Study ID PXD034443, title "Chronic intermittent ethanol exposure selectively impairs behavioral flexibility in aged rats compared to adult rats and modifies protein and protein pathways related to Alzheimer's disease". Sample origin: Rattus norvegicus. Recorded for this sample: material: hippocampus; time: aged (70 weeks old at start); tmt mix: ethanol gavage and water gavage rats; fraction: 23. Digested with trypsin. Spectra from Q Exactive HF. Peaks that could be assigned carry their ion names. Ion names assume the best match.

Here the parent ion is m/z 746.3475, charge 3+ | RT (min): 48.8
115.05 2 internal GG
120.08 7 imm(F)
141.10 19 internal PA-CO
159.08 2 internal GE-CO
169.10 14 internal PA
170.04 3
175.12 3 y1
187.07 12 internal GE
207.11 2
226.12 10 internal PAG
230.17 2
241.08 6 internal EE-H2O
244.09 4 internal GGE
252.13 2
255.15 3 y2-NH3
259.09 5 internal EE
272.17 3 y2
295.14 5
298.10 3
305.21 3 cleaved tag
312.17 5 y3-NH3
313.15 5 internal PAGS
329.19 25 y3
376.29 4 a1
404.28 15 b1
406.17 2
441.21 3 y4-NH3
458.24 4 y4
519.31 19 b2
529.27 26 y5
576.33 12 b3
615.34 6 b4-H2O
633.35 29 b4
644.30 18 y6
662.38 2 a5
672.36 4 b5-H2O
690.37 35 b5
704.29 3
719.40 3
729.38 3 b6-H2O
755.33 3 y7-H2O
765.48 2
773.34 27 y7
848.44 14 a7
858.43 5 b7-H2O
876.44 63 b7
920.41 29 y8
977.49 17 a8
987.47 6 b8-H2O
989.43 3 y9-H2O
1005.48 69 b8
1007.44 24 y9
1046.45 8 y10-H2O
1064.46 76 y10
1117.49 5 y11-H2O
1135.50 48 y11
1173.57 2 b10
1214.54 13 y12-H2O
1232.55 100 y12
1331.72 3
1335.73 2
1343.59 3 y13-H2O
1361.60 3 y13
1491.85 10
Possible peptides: {"[TMTpro]-VDGGGGEEPAGSFEDAEGPR": "99%"}
Formula: C87[13C]7H142N24[15N]2O37; Calculated monoisotopic mass: 2236.0205 Da; Share of listed intensity explained: 95%; Backbone bonds with an ion: 18 of 19; Source protein: Potassium/sodium hyperpolarization-activated cyclic nucleotide-gated channel 1 (Hcn1, Q9JKB0); Location: 58-77; Taxon: Rattus norvegicus; Neutral mass: 2236.021 Da